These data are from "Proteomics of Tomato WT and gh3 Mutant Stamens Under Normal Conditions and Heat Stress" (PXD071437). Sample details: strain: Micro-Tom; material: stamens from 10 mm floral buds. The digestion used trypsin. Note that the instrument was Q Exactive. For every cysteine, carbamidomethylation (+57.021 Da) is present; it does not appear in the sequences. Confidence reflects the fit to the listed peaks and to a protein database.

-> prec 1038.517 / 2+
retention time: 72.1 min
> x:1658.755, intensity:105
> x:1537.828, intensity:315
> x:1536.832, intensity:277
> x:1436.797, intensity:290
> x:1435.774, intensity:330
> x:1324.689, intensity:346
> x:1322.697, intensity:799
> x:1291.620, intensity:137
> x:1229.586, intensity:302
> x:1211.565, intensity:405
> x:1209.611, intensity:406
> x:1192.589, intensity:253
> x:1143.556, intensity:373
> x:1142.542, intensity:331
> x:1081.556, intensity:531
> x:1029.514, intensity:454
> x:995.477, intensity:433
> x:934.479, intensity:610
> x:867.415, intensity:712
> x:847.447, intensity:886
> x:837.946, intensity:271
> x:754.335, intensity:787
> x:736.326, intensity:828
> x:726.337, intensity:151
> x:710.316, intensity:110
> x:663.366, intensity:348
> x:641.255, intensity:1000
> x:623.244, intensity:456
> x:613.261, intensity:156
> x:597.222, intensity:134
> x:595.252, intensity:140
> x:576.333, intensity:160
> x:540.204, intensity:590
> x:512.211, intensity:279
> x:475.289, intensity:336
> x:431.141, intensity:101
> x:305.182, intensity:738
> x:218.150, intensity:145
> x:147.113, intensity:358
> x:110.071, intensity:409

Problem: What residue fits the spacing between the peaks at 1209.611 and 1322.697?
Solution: The distance between the peaks is 113.086, which fits the residue mass of leucine or isoleucine (L/I), 113.084.

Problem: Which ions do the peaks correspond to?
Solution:
110.071 → Imm-H
147.113 → y1
218.150 → y2
305.182 → y3
475.289 → y5
512.211 → a5
540.204 → b5
576.333 → y6
613.261 → a6
623.244 → b6-H2O
641.255 → b6
663.366 → y7
726.337 → a7
736.326 → b7-H2O
754.335 → b7
847.447 → y9
867.415 → b8
934.479 → y10
995.477 → b9
1029.514 → precursor-H2O^2+
1081.556 → y11
1142.542 → b10
1192.589 → y12-NH3
1209.611 → y12
1211.565 → b11-H2O
1229.586 → b11
1322.697 → y13
1435.774 → y14
1536.832 → y15
1537.828 → y15 isotope
1658.755 → b16

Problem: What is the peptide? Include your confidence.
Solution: (ac)-ASSDHTILQFSPSSTGISAK 99%